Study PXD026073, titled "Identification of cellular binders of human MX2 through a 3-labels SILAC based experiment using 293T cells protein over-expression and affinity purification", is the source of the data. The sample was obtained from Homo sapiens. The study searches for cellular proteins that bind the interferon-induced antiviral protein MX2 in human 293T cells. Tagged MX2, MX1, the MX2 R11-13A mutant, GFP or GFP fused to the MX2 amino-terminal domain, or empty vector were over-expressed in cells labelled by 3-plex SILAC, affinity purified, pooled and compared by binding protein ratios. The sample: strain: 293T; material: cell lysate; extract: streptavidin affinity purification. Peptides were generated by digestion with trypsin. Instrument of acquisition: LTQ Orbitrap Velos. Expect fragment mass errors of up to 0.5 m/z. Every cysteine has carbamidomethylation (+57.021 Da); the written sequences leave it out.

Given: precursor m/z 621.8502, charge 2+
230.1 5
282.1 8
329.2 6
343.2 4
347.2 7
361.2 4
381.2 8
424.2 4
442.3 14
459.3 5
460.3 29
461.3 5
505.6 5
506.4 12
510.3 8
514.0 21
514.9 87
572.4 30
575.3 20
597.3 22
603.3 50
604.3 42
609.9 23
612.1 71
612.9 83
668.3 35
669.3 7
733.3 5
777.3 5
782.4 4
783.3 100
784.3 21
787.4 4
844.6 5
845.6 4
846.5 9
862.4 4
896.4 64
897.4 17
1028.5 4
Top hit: VDK(+4)LDASESLR(+6), 99%
Mods: a SILAC label on K3 and a heavy SILAC label on R11
Theoretical neutral mass: 1241.6861 Da
Mass error: -0.2 ppm
Explained intensity: 67%
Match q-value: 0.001
Protein: Clathrin heavy chain 1 (CLTC, Q00610)
Taxon: Homo sapiens
Order taken from the database: S9-R11
What each peak is: 329.2 -> b3-18 | 347.2 -> b3 | 381.2 -> y3 | 442.3 -> b4-18 | 460.3 -> b4 | 461.3 -> b4 iso1 | 510.3 -> y4 | 514.9 -> y9^2+ | 572.4 -> y10^2+ | 575.3 -> b5 | 597.3 -> y5 | 612.9 -> p-18^2+ | 668.3 -> y6 | 669.3 -> y6 iso1 | 733.3 -> b7 | 783.3 -> y7 | 784.3 -> y7 iso1 | 862.4 -> b8 | 896.4 -> y8 | 897.4 -> y8 iso1 | 1028.5 -> y9